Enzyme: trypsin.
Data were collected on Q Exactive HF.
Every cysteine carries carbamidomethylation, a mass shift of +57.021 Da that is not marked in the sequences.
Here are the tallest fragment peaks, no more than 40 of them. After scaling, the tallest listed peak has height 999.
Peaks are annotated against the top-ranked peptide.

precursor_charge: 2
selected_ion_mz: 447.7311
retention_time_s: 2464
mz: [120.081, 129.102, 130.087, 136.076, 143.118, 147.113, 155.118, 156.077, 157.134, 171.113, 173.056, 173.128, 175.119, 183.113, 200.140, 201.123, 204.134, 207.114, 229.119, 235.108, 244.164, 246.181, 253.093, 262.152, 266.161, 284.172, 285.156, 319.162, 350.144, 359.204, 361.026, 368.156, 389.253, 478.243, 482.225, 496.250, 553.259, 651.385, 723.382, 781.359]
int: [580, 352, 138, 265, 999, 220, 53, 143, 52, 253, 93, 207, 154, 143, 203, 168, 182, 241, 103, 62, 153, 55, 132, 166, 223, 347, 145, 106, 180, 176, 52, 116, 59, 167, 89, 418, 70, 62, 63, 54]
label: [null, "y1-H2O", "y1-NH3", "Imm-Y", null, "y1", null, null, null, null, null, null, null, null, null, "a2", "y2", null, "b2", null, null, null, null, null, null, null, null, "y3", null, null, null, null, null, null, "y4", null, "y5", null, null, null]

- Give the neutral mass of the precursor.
  893.448 Da, found by subtracting 1.00728 from the m/z and multiplying the difference by 2.

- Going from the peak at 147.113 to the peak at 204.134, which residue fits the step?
  For a gap of 57.021, the match is glycine (G), with residue mass 57.021.

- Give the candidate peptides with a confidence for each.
  LDLAYDGK (99%)

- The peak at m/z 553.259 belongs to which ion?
  Peak at m/z 553.259, assigned y5: the last 5 residues (AYDGK), charge 1+.

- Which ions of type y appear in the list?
  y1, y2, y3, y4 and y5.